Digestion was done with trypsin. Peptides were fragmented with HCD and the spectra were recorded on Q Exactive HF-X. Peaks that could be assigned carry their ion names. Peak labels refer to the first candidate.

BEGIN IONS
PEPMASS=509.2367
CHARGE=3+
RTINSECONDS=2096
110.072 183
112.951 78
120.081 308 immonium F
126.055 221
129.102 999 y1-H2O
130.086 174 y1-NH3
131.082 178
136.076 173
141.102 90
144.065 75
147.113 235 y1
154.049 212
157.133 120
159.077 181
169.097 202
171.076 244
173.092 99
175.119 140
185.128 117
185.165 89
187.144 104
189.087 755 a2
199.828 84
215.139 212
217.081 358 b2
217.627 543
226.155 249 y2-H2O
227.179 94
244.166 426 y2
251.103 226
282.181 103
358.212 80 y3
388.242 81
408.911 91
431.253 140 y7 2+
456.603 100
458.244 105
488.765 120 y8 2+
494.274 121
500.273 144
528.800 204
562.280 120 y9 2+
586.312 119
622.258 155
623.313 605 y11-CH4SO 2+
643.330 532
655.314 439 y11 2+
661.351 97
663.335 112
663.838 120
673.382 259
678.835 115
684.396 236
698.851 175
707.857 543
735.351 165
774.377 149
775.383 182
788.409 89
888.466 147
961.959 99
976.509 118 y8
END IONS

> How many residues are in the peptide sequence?
A total of 13 residues.

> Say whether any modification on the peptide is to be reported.
Reportable modification: yes; oxidation on M5.

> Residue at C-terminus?
Residue: lysine (K).

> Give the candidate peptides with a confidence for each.
#1 SEGEM(+15.99)DFLRSNPK	near certain